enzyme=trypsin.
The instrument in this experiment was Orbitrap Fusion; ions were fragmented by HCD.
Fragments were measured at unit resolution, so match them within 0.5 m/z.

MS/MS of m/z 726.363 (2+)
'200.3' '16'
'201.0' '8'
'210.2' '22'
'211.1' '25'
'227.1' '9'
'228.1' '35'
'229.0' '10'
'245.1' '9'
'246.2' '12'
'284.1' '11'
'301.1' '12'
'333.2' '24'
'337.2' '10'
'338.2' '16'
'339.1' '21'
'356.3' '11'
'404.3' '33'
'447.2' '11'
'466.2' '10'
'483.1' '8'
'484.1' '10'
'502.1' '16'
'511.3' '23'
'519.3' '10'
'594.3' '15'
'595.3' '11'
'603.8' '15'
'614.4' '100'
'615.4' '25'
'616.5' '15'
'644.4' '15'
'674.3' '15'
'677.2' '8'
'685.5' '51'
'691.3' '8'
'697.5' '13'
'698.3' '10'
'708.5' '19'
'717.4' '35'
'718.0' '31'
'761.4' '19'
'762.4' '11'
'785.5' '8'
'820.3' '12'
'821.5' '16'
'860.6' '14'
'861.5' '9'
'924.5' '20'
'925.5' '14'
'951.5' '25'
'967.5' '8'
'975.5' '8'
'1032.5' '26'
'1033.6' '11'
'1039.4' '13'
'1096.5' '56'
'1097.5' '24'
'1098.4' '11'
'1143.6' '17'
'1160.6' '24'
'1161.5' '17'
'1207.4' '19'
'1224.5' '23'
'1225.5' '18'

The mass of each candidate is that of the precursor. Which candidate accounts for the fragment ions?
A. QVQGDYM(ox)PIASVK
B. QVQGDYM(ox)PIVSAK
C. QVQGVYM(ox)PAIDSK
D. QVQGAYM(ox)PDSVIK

Selected: A, QVQGDYM(ox)PIASVK. How many b and y ions match? 12 for A, 10 for B, 5 for C and 6 for D.

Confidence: 99%
Marked peaks: 210.2 is b2-H2O; 211.1 is b2-NH3; 228.1 is b2; 246.2 is y2; 333.2 is y3; 338.2 is b3-H2O; 339.1 is b3-NH3; 356.3 is b3; 404.3 is y4; 511.3 is b5-NH3 or y9-H2O++; 614.4 is y6; 615.4 is y6 M+1; 674.3 is b6-NH3; 691.3 is b6; 717.4 is precursor-H2O++; 761.4 is y7; 762.4 is y7 M+1; 820.3 is b7-H2O; 924.5 is y8; 925.5 is y8 M+1; 1039.4 is y9; 1096.5 is y10; 1097.5 is y10 M+1; 1224.5 is y11; 1225.5 is y11 M+1